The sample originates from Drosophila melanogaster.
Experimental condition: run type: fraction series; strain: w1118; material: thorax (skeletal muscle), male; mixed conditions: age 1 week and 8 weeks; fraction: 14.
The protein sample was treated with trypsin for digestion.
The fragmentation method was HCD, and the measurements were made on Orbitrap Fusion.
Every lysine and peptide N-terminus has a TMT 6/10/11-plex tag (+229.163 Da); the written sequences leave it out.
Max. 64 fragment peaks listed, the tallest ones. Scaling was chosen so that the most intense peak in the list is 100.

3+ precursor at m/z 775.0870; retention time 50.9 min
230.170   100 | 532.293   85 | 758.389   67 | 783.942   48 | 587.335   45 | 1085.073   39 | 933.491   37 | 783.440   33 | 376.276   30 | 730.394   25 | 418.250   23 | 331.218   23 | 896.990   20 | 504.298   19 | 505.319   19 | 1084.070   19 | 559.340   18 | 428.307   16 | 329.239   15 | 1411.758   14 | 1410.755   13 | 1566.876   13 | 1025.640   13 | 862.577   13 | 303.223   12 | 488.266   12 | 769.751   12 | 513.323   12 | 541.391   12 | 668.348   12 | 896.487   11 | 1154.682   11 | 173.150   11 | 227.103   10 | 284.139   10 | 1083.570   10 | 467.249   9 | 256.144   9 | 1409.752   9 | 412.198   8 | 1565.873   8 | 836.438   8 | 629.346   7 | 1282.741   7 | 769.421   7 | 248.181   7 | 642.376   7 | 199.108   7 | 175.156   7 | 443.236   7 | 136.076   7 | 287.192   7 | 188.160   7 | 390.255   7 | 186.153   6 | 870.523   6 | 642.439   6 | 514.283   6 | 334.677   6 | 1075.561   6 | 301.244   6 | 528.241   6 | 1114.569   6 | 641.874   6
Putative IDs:
1. TSNPEPWQEYKEK (confidence 99%)
Mods: only the fixed ones
Formula: C97[13C]12H166N21[15N]3O31
Bonds covered: 11 of 12
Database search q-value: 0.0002
Peak annotations:
230.170   100 <intact tag> | 532.293   85 <b3> | 758.389   67 <b5> | 783.942   48 <y8++ M+1> | 587.335   45 <?> | 1085.073   39 <?> | 933.491   37 <?> | 783.440   33 <y8++> | 376.276   30 <y1> | 730.394   25 <a5> | 418.250   23 <b2> | 331.218   23 <b1> | 896.990   20 <y10++ M+1> | 504.298   19 <a3> | 505.319   19 <y2> | 1084.070   19 <?> | 559.340   18 <?> | 428.307   16 <?> | 329.239   15 <?> | 1411.758   14 <?> | 1410.755   13 <?> | 1566.876   13 <y8 M+1> | 1025.640   13 <y4> | 862.577   13 <y3> | 303.223   12 <a1> | 488.266   12 <?> | 769.751   12 <precursor-NH3+++ M+1> | 513.323   12 <y4++> | 541.391   12 <?> | 668.348   12 <?> | 896.487   11 <y10++> | 1154.682   11 <y5> | 173.150   11 <?> | 227.103   10 <?> | 284.139   10 <?> | 1083.570   10 <?> | 467.249   9 <?> | 256.144   9 <?> | 1409.752   9 <?> | 412.198   8 <internal PWQ> | 1565.873   8 <y8> | 836.438   8 <?> | 629.346   7 <b4> | 1282.741   7 <y6> | 769.421   7 <precursor-NH3+++> | 248.181   7 <?> | 642.376   7 <y6++ M+1> | 199.108   7 <?> | 175.156   7 <?> | 443.236   7 <?> | 136.076   7 <Imm-Y> | 287.192   7 <?> | 188.160   7 <?> | 390.255   7 <a2> | 186.153   6 <?> | 870.523   6 <?> | 642.439   6 <?> | 514.283   6 <b3-H2O> | 334.677   6 <?> | 1075.561   6 <?> | 301.244   6 <?> | 528.241   6 <?> | 1114.569   6 <?> | 641.874   6 <y6++>